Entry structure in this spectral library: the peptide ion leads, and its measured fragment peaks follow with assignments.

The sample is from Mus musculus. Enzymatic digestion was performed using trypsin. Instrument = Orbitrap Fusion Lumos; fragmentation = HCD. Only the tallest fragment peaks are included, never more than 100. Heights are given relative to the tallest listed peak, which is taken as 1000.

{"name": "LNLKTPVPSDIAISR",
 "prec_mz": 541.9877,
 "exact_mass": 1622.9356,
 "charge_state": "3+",
 "peak_mz": [110.07, 113.71, 115.25, 120.08, 123.12, 129.10, 130.07, 130.09, 136.08, 142.11, 147.11, 157.10, 157.13, 166.09, 169.13, 170.06, 173.13, 175.12, 178.22, 178.23, 183.11, 185.09, 191.12, 197.13, 199.18, 200.14, 201.12, 227.18, 228.14, 242.19, 251.10, 251.15, 262.15, 279.10, 282.11, 300.12, 312.20, 320.22, 320.64, 325.20, 334.21, 341.22, 356.23, 369.75, 375.24, 379.21, 385.21, 403.18, 408.26, 413.20, 429.74, 446.27, 469.32, 479.17, 479.25, 511.37, 514.28, 559.36, 570.36, 613.34, 614.35, 627.87, 667.41, 674.38, 679.30, 727.44, 728.38, 738.48, 743.41, 748.47, 761.42, 766.48, 771.41, 794.43, 805.36, 815.41, 840.46, 853.92, 858.47, 1054.59, 1065.59, 1066.61, 1155.62, 1531.72],
 "h": [46, 31, 27, 135, 24, 94, 67, 31, 170, 31, 32, 57, 60, 44, 33, 77, 47, 44, 47, 111, 53, 82, 63, 43, 93, 41, 52, 58, 236, 67, 277, 65, 68, 44, 91, 199, 90, 90, 40, 64, 278, 54, 47, 108, 184, 60, 57, 182, 51, 48, 871, 542, 80, 47, 43, 44, 153, 240, 208, 52, 141, 62, 84, 319, 49, 47, 62, 61, 51, 140, 506, 503, 142, 60, 207, 251, 139, 51, 1000, 129, 112, 64, 53, 47],
 "ion": ["", "", "", "", "", "", "", "", "", "", "", "int PS-CO", "", "", "int PV-CO", "", "int IS-CO", "y1+", "", "", "int IS-H2O", "int PS", "", "int PV", "", "a2+", "int IS", "", "b2+", "int LK", "", "", "y2+", "", "int PSD-H2O", "int PSD", "", "", "", "b6-H2O++", "b6++", "b3+", "int NLK", "", "y3+", "", "", "", "", "", "y8++", "y4+", "b4+", "", "", "", "", "y5+", "b5+", "", "", "", "b6+", "y6+", "", "", "", "a7+", "y7-H2O+", "b7-H2O+", "y7+", "b7+", "", "", "", "", "y8-H2O+", "", "y8+", "y10+", "b10+", "", "y11+", ""]}
Chance of being right: 99%

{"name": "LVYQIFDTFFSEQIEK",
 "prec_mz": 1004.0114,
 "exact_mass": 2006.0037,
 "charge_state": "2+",
 "peak_mz": [124.02, 133.50, 135.78, 136.08, 138.05, 147.11, 153.01, 168.07, 178.22, 185.16, 204.09, 213.16, 215.57, 217.11, 274.09, 276.16, 292.13, 322.64, 376.23, 391.20, 393.25, 405.21, 504.28, 517.31, 527.49, 589.36, 617.36, 733.38, 880.44, 1027.52, 1128.55, 1243.59, 1372.66, 1390.66, 1503.74],
 "h": [52, 39, 42, 146, 117, 60, 45, 78, 268, 146, 96, 177, 58, 60, 76, 76, 325, 57, 82, 73, 74, 88, 214, 66, 68, 86, 89, 156, 191, 271, 260, 295, 82, 1000, 400],
 "ion": ["", "", "", "imm Y", "", "y1+", "", "", "", "a2+", "", "b2+", "", "", "", "y2+", "int YQ", "", "b3+", "int VYQ", "", "", "b4+", "", "", "", "b5+", "y6+", "y7+", "y8+", "y9+", "y10+", "y11-H2O+", "y11+", "y12+"]}
Chance of being right: 99%

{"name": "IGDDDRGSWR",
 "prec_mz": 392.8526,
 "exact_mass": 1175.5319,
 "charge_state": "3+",
 "peak_mz": [110.07, 110.60, 112.09, 120.08, 127.05, 129.10, 130.07, 130.09, 136.08, 147.05, 147.11, 155.08, 158.09, 160.08, 170.85, 171.15, 174.06, 175.12, 178.22, 178.24, 184.98, 199.11, 199.14, 200.10, 201.07, 201.09, 201.12, 205.10, 218.12, 219.08, 244.16, 247.07, 249.16, 262.15, 283.14, 302.82, 306.13, 320.83, 326.13, 331.18, 332.86, 341.11, 343.11, 347.81, 348.13, 354.69, 355.16, 369.11, 371.10, 388.69, 401.20, 409.22, 437.21, 444.67, 445.18, 446.21, 466.17, 474.26, 486.30, 503.72, 505.25, 517.27, 520.26, 523.72, 532.23, 538.26, 552.25, 557.34, 635.28, 636.27, 653.29, 663.27, 686.39, 708.37, 871.32],
 "h": [45, 22, 26, 57, 30, 97, 28, 48, 132, 31, 47, 50, 37, 88, 27, 59, 44, 210, 129, 71, 29, 35, 42, 58, 75, 174, 42, 39, 34, 70, 50, 79, 37, 45, 34, 91, 38, 88, 41, 167, 47, 375, 68, 53, 38, 77, 78, 894, 150, 304, 39, 207, 89, 39, 67, 215, 40, 57, 54, 91, 67, 43, 58, 44, 1000, 388, 178, 41, 57, 46, 929, 44, 44, 49, 41],
 "ion": ["", "", "imm R-NH3", "", "", "", "", "", "", "", "", "", "y1-NH3+", "", "", "", "", "y1+", "", "", "", "", "", "", "", "", "", "", "", "", "", "", "", "", "", "", "", "", "", "y5++", "", "", "", "", "", "", "", "", "", "y6++", "", "", "", "", "", "y7++", "", "", "", "y8++", "y4+", "", "", "y9-NH3++", "y9++", "", "", "", "", "", "", "", "", "", ""]}
Chance of being right: 99%

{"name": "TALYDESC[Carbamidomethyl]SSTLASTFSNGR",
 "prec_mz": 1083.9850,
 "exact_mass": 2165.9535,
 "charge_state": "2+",
 "peak_mz": [136.08, 136.41, 145.10, 163.85, 163.86, 173.09, 175.12, 178.23, 232.14, 241.16, 245.08, 249.16, 277.16, 279.10, 286.14, 286.18, 346.18, 348.19, 392.18, 399.15, 408.14, 417.16, 421.25, 433.22, 449.24, 463.22, 495.17, 515.23, 518.26, 521.23, 530.25, 546.25, 562.21, 564.27, 580.29, 592.27, 647.31, 648.29, 665.31, 675.31, 681.33, 693.31, 731.24, 732.34, 735.33, 744.33, 762.33, 768.37, 780.35, 797.37, 821.39, 839.40, 862.33, 918.38, 922.36, 923.39, 932.40, 936.38, 940.38, 941.40, 952.49, 982.40, 997.94, 1007.37, 1009.39, 1025.39, 1027.40, 1043.40, 1053.54, 1065.98, 1074.98, 1078.41, 1096.44, 1104.55, 1114.44, 1123.53, 1140.57, 1141.56, 1179.47, 1191.58, 1197.47, 1209.58, 1215.49, 1227.60, 1292.56, 1310.56, 1328.58, 1363.59, 1369.62, 1381.60, 1387.63, 1399.61, 1456.64, 1474.66, 1551.66, 1585.70, 1603.70, 1700.69, 1718.73, 1881.80],
 "h": [39, 21, 60, 30, 26, 198, 21, 58, 101, 81, 27, 40, 23, 35, 26, 435, 114, 25, 138, 31, 59, 31, 65, 375, 73, 20, 27, 25, 21, 45, 49, 90, 22, 111, 272, 27, 20, 20, 37, 98, 368, 93, 20, 45, 20, 24, 59, 953, 68, 21, 29, 1000, 23, 24, 51, 40, 33, 22, 48, 62, 441, 21, 65, 32, 37, 34, 66, 22, 427, 45, 75, 51, 50, 26, 44, 25, 522, 73, 95, 27, 83, 45, 39, 654, 66, 88, 38, 27, 44, 61, 536, 59, 52, 763, 24, 41, 297, 25, 377, 76],
 "ion": ["imm Y", "", "a2+", "", "", "b2+", "y1+", "", "y2+", "", "int DE", "int LY-CO", "int LY", "int YD", "", "b3+", "y3+", "int ALY", "int LYD", "", "int YDE", "", "a4+", "y4+", "b4+", "int ALYD", "int YDES", "", "y10-H2O++", "int LYDE", "", "b5-H2O+", "", "b5+", "y5+", "", "", "", "a6+", "b6-H2O+", "y6+", "b6+", "", "", "", "", "b7-H2O+", "y7+", "b7+", "", "y8-H2O+", "y8+", "", "", "b8-H2O+", "", "y17-H2O++", "", "b8+", "y17++", "y9+", "", "y18++", "", "b9-H2O+", "", "b9+", "", "y10+", "", "p-H2O++", "", "b10-H2O+", "", "b10+", "y11-NH3+", "y11+", "", "", "", "b11-H2O+", "", "b11+", "y12+", "", "b12-H2O+", "b12+", "", "y13-H2O+", "b13-H2O+", "y13+", "b13+", "y14-H2O+", "y14+", "", "y15-H2O+", "y15+", "", "y16+", "y17+"]}
Chance of being right: 99%

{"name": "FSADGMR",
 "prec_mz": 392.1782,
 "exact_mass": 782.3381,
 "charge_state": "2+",
 "peak_mz": [110.07, 115.09, 120.08, 120.09, 122.43, 129.07, 129.10, 130.09, 131.08, 136.08, 141.07, 147.11, 149.02, 155.12, 158.09, 162.09, 172.07, 175.09, 175.12, 177.10, 178.22, 178.23, 192.98, 199.18, 201.12, 203.08, 207.09, 207.11, 216.54, 217.10, 230.54, 231.65, 235.11, 244.09, 246.12, 247.11, 251.10, 251.90, 255.11, 264.14, 271.18, 272.13, 273.04, 274.12, 275.10, 281.06, 288.20, 289.16, 289.20, 295.06, 322.19, 324.57, 338.57, 344.79, 363.18, 368.14, 375.18, 375.23, 382.82, 383.69, 386.82, 388.23, 436.23, 442.71, 478.21, 490.29, 493.25, 501.31, 521.19, 538.30, 539.30, 549.25, 557.29, 580.27, 588.36, 618.27, 636.28, 646.26, 651.32, 653.33, 654.33, 656.31, 669.28],
 "h": [18, 16, 1000, 42, 17, 114, 51, 34, 22, 168, 38, 44, 25, 19, 46, 92, 22, 39, 300, 45, 27, 36, 20, 30, 23, 21, 24, 333, 29, 97, 30, 27, 69, 67, 164, 187, 76, 26, 32, 29, 35, 98, 32, 52, 46, 98, 61, 173, 38, 54, 26, 75, 59, 33, 540, 64, 40, 157, 31, 146, 28, 120, 43, 27, 207, 24, 490, 46, 25, 111, 272, 521, 28, 53, 33, 52, 749, 43, 106, 93, 406, 75, 39],
 "ion": ["", "", "imm F", "", "", "", "", "", "", "", "", "", "", "", "y1-NH3+", "", "", "", "y1+", "", "", "", "", "", "", "", "", "a2+", "", "b2-H2O+", "", "", "b2+", "int ADG", "", "", "", "", "", "", "", "", "", "", "", "", "", "", "", "", "", "", "", "", "y3+", "", "", "", "", "", "", "", "", "", "y4+", "", "", "", "", "", "", "y5+", "", "", "", "y6-H2O+", "y6+", "", "", "", "", "", ""]}
Chance of being right: 98%